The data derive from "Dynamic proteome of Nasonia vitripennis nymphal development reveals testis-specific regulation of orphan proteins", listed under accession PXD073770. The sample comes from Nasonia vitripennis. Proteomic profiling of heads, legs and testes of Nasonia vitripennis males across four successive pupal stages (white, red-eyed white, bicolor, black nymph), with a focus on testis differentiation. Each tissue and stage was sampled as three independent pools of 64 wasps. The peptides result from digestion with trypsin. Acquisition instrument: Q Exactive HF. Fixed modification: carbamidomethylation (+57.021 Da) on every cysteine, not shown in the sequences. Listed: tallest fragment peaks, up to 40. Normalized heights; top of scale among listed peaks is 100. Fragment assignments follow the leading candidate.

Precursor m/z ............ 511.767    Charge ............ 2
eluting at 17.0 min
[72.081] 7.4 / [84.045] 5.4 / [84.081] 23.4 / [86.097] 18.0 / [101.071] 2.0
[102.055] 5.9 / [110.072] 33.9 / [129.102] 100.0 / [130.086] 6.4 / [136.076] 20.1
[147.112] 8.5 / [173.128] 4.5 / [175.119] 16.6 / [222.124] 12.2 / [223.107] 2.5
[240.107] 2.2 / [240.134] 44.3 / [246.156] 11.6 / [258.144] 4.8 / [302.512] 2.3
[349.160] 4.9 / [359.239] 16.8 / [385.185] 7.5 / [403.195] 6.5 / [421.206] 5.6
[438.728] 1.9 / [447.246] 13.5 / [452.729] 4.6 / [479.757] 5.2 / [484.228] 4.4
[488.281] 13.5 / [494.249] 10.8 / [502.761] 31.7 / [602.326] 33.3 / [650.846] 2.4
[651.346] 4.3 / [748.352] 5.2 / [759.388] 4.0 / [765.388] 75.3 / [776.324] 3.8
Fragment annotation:
y6	765.388
b2-H2O	240.134
y5	602.326
parent-H2O++	502.761
imm. K-NH3	84.081
imm. Y	136.076
imm. L/I	86.097
y3	359.239
y1	175.119
y7++	447.246
y4	488.281
y2	246.156
b3-H2O	403.195
a1	102.055
b3	421.206
imm. E-H2O	84.045
b2	258.144
y7-NH3++	438.728
Proposed sequence: EKYNELAR, probability 99%
PTMs: none
Monoisotopic mass: 1021.5193 Da
Bonds covered: 7 of 7
Order taken from the database: none